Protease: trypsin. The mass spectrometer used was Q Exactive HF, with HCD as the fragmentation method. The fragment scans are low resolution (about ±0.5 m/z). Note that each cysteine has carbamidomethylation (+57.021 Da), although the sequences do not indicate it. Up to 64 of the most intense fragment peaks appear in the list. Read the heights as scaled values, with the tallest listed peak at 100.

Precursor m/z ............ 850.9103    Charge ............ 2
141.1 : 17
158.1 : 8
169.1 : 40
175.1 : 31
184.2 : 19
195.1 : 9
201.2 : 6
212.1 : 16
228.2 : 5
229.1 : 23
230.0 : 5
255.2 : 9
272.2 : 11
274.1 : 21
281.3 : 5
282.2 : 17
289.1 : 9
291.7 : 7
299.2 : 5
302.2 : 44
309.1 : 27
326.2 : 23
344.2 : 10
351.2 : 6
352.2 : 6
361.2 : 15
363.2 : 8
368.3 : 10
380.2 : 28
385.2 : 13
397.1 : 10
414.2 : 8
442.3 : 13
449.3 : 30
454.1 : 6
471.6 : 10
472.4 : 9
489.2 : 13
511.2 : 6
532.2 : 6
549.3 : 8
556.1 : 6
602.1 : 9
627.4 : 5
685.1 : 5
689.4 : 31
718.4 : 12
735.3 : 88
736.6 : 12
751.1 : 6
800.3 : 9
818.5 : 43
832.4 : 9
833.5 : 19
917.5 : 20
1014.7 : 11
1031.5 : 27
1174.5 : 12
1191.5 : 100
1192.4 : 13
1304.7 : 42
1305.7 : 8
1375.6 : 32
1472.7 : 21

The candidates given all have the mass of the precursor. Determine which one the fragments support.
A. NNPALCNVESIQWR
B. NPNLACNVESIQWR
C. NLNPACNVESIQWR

A = NNPALCNVESIQWR. b and y ions with a match: 16 for A, 12 for B and 10 for C.

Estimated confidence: 99%
Peak assignments:
y1-NH3	158.1
y1	175.1
a2	201.2
b2-NH3	212.1
b2	229.1
b3-NH3	309.1
b3	326.2
y2-NH3	344.2
y2	361.2
b4-NH3	380.2
b4	397.1
y3	489.2
y5	689.4
y6	818.5
y7	917.5
y8	1031.5
y9-NH3	1174.5
y9	1191.5
y9 M+1	1192.4
y10	1304.7
y10 M+1	1305.7
y11	1375.6
y12	1472.7